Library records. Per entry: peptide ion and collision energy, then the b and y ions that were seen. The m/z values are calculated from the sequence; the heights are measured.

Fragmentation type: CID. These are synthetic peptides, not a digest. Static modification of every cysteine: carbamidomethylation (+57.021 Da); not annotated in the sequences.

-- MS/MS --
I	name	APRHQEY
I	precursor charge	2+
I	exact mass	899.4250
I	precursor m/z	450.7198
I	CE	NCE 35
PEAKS
x=182.081 y=50 [y1]
x=295.662 y=120 [b5++]
x=311.124 y=20 [y2]
x=325.198 y=60 [b3]
x=360.183 y=999 [b6++]
x=415.201 y=120 [y6++]
x=439.182 y=60 [y3]
x=462.257 y=170 [b4]
x=576.241 y=30 [y4]
x=590.316 y=170 [b5]
x=719.358 y=30 [b6]
x=732.342 y=20 [y5]

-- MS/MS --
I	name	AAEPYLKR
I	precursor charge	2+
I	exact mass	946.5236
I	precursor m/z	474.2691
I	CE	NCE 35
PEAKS
x=143.081 y=90 [b2]
x=175.119 y=40 [y1]
x=272.124 y=90 [b3]
x=303.214 y=30 [y2]
x=338.711 y=390 [y5++]
x=403.232 y=90 [y6++]
x=416.298 y=40 [y3]
x=438.751 y=80 [y7++]
x=579.361 y=40 [y4]
x=645.324 y=30 [b6]
x=676.414 y=999 [y5]
x=805.457 y=90 [y6]

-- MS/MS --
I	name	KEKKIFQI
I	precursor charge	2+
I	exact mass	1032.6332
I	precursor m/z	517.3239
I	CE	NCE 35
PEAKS
x=258.145 y=111 [b2]
x=260.160 y=111 [y2]
x=386.240 y=333 [b3]
x=387.747 y=111 [b6++]
x=388.755 y=148 [y6++]
x=407.229 y=111 [y3]
x=451.777 y=999 [b7++]
x=453.276 y=444 [y7++]
x=627.419 y=185 [b5]
x=648.408 y=222 [y5]
x=774.487 y=259 [b6]
x=776.503 y=333 [y6]
x=902.546 y=74 [b7]
x=905.545 y=370 [y7]

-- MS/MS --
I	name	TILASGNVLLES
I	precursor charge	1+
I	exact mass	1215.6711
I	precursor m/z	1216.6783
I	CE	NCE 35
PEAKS
x=657.357 y=10 [b7]
x=731.393 y=10 [y7]
x=756.425 y=180 [b8]
x=818.425 y=50 [y8]
x=869.509 y=170 [b9]
x=889.463 y=50 [y9]
x=982.593 y=350 [b10]
x=1002.547 y=130 [y10]
x=1111.636 y=999 [b11]

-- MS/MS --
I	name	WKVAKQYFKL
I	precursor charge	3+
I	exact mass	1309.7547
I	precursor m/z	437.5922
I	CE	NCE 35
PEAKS
x=132.102 y=109 [y1]
x=158.094 y=36 [b2++]
x=260.197 y=73 [y2]
x=285.668 y=36 [y4++]
x=307.195 y=109 [b5++]
x=315.182 y=109 [b2]
x=349.697 y=73 [y5++]
x=371.224 y=127 [b6++]
x=407.265 y=164 [y3]
x=413.745 y=54 [y6++]
x=414.250 y=218 [b3]
x=449.263 y=127 [y7++]
x=485.287 y=54 [b4]
x=498.797 y=890 [y8++]
x=526.290 y=73 [b8++]
x=562.845 y=999 [y9++]
x=570.329 y=309 [y4]
x=590.337 y=400 [b9++]
x=613.382 y=182 [b5]
x=698.387 y=73 [y5]

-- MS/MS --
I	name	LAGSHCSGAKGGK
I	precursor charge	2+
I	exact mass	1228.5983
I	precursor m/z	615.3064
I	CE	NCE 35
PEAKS
x=185.128 y=20 [b2]
x=204.134 y=20 [y2]
x=242.150 y=40 [b3]
x=261.156 y=310 [y3]
x=329.182 y=30 [b4]
x=385.666 y=10 [b8++]
x=389.251 y=100 [y4]
x=421.185 y=20 [b9++]
x=451.219 y=410 [y9++]
x=460.288 y=60 [y5]
x=466.241 y=190 [b5]
x=485.232 y=70 [b10++]
x=494.735 y=210 [y10++]
x=513.743 y=60 [b11++]
x=517.309 y=170 [y6]
x=523.246 y=999 [y11++]
x=542.254 y=310 [b12++]
x=558.764 y=569 [y12++]
x=604.341 y=380 [y7]
x=626.271 y=90 [b6]
x=713.304 y=100 [b7]
x=764.372 y=470 [y8]
x=770.325 y=40 [b8]
x=841.362 y=300 [b9]
x=901.431 y=300 [y9]
x=969.457 y=430 [b10]
x=988.463 y=50 [y10]
x=1026.479 y=10 [b11]
x=1045.484 y=160 [y11]
x=1083.500 y=90 [b12]
x=1116.521 y=10 [y12]

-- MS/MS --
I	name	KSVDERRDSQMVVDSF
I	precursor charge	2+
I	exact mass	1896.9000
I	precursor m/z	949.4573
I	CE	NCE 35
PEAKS
x=430.230 y=20 [b4]
x=559.272 y=10 [b5]
x=666.820 y=10 [b11++]
x=670.325 y=10 [y11++]
x=715.373 y=20 [b6]
x=716.354 y=40 [b12++]
x=734.846 y=100 [y12++]
x=765.888 y=40 [b13++]
x=823.402 y=999 [b14++]
x=866.918 y=40 [b15++]
x=871.474 y=20 [b7]
x=885.410 y=40 [y15++]
x=912.413 y=10 [y8]
x=986.501 y=40 [b8]
x=1183.541 y=10 [y10]
x=1339.642 y=20 [y11]
x=1468.685 y=10 [y12]